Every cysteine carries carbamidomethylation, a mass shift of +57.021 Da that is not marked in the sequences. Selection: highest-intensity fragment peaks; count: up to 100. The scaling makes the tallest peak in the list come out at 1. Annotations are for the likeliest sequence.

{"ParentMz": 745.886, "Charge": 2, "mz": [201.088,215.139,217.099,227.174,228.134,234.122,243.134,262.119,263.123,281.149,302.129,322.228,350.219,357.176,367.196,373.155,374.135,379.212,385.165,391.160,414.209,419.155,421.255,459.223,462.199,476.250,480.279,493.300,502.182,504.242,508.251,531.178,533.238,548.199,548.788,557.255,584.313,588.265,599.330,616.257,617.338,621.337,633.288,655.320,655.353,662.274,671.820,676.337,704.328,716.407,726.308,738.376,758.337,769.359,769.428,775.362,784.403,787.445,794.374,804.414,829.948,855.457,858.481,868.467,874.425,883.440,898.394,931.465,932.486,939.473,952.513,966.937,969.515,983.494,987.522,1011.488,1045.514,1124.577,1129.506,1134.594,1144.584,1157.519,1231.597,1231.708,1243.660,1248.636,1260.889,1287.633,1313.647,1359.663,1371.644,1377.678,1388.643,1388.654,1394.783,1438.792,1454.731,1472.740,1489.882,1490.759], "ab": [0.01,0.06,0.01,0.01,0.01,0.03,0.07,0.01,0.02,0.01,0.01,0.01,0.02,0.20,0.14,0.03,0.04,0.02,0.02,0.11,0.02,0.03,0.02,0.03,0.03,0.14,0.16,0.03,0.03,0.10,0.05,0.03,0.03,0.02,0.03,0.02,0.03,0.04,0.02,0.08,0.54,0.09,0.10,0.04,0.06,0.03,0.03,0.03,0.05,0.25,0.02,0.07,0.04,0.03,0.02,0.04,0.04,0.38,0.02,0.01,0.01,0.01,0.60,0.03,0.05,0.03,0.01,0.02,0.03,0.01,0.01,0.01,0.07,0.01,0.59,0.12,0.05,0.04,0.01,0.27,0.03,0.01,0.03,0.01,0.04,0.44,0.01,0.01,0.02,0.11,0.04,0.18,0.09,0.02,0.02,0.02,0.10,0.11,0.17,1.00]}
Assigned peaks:
- y3 +YGK, 367.196
- y4 +L, 480.279
- y5 +H, 617.338
- y6 +V, 716.407
- y7 +A, 787.445
- y8 +A, 858.481
- y9 +E, 987.522
- y10 +F, 1134.594
- y11 +N, 1248.636
- y12 +E, 1377.678
- b2 +LE, 243.134
- b3 +N, 357.176
- b4 +F, 504.242
- b5 +E, 633.288
- b6 +A, 704.328
- b7 +A, 775.362
- b8 +V, 874.425
- b9 +H, 1011.488
- b10 +L, 1124.577
- b11 +Y, 1287.633
- y9-H2O, 969.515
- y11-NH3, 1231.597
- y12-H2O, 1359.663
- b5-NH3, 616.257
- b7-NH3, 758.337
- a2, 215.139
- a4, 476.250
- a9, 983.494
- precursor, 1490.759
- int(EA), 201.088
- int(NF-CO), 234.122
- int(NF), 262.119
- int(VHL), 350.219
- int(ENF), 391.160
- int(AVHL), 421.255
- int(NFEA), 462.199
Call: LENFEAAVHLYGK
Confidence: 99%
Close rivals: none
Elemental formula: C69H103N17O20
Calculated monoisotopic mass: 1489.7565 Da
Bond coverage: 11 of 12
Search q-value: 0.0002
Observed mass: 1489.757 Da
Residues the ladder does not order: G12-K13

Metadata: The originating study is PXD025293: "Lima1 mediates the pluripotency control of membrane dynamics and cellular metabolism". This one is from Mus musculus. Experimental condition: treatment: proximity-dependent biotinylation of Lima1 interactors; extract: anti-biotin antibody enrichment of biotinylated peptides. Proteins were digested with trypsin. Note that the instrument was timsTOF Pro. The software merged each recognised isotope cluster into one peak at charge 1.